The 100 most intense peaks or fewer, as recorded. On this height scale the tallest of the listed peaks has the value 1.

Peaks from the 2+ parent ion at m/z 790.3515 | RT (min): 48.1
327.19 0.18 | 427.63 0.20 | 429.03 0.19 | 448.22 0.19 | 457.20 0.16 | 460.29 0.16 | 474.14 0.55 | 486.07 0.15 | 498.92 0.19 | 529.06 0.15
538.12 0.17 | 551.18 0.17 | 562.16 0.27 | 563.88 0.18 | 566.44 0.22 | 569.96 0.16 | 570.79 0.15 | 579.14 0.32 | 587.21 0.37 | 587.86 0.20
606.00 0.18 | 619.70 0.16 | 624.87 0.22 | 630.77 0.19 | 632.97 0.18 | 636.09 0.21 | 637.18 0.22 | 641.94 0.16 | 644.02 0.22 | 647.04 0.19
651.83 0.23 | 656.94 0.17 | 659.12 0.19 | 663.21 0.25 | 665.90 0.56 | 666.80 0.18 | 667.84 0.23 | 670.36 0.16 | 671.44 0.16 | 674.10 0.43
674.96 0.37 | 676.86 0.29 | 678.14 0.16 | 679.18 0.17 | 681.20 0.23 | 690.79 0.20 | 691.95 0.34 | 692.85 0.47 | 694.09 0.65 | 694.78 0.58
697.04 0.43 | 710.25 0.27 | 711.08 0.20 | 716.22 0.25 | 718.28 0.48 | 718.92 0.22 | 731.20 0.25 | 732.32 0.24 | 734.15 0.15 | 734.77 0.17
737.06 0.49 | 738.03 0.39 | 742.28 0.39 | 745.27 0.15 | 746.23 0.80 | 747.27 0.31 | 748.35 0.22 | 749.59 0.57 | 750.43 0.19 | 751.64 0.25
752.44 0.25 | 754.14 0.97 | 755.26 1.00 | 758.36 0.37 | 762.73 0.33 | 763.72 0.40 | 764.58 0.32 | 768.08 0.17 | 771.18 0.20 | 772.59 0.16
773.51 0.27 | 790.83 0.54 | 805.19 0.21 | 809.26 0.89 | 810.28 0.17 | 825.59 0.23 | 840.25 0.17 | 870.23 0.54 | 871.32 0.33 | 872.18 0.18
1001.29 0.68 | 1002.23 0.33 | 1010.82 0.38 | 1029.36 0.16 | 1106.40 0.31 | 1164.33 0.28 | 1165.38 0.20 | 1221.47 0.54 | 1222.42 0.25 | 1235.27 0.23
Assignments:
474.14  y4
674.10  y6
771.18  y7
870.23  y8
1001.29  y9
1164.33  y10
1221.47  y11
579.14  b5
710.25  b6
809.26  b7
1106.40  b10
1235.27  b11
562.16  b5-NH3
810.28  b7 13C
871.32  y8 13C
1002.23  y9 13C
1165.38  y10 13C
1222.42  y11 13C
Candidate sequences:
  DDQGYMVPAEEVAR (99%)
Mods: none; Molecular formula: C66H102N18O25S; Precursor error: -6.3 ppm; Share of listed intensity explained: 23%; Backbone bonds with an ion: 8 of 13; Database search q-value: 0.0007; Taxon: Pseudomonas putida; Precursor neutral mass: 1578.688 Da

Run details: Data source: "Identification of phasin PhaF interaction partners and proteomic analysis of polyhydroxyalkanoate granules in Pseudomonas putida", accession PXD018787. Sample organism: Pseudomonas putida KT2440. The digesting enzyme was trypsin. Acquisition details: instrument LTQ Orbitrap Velos, fragmentation CID. Expect fragment mass errors of up to 0.5 m/z.